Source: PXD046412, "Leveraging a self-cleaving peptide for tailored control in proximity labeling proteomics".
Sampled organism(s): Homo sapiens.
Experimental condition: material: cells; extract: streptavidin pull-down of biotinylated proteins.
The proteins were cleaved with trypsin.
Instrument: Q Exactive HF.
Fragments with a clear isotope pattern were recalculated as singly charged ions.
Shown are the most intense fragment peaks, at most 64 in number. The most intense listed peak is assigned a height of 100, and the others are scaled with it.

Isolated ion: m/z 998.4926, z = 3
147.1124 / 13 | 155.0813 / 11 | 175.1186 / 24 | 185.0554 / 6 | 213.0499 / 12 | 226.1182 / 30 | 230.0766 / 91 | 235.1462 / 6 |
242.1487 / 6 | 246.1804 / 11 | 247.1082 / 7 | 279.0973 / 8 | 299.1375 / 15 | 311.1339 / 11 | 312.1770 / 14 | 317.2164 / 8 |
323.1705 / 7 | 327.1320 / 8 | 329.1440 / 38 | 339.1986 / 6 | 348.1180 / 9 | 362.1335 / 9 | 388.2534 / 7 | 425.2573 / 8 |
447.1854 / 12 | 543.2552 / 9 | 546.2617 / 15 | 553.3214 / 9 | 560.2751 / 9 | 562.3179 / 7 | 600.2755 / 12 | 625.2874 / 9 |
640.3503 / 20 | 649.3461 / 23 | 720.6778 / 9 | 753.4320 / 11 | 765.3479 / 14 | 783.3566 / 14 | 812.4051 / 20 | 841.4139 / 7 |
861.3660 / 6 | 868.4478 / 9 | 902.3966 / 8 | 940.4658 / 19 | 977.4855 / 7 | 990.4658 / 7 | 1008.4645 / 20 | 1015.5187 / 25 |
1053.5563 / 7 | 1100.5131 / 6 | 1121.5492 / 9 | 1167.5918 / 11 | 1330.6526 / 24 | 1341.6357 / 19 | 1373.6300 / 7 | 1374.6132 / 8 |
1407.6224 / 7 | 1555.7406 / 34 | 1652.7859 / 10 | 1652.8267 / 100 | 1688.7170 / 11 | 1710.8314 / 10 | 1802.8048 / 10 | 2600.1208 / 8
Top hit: GPTSGPQSAPQIYGPPQYNIQYSSSAAVK
How sure: 99%
Next best: none
Mods: none
Formula: C133H201N35O44
Calculated mass: 2992.4567 Da
Precursor mass error: -0.2 ppm
Matched intensity: 41%
Protein: Erbin (ERBIN, Q96RT1)
Taxon: Homo sapiens
Annotation:
- 147.1124: y1
- 155.0813: b2
- 242.1487: AAV internal
- 246.1804: y2
- 317.2164: y3
- 323.1705: PPQ internal
- 339.1986: PQI internal
- 388.2534: y4
- 562.3179: y6
- 600.2755: PPQYN internal
- 625.2874: b7
- 649.3461: y7
- 765.3479: b9-18
- 783.3566: b9
- 812.4051: y8
- 940.4658: y9
- 990.4658: b11-18
- 1008.4645: b11
- 1053.5563: y10
- 1121.5492: b12
- 1167.5918: y11
- 1330.6526: y12
- 1341.6357: b14
- 1652.8267: y15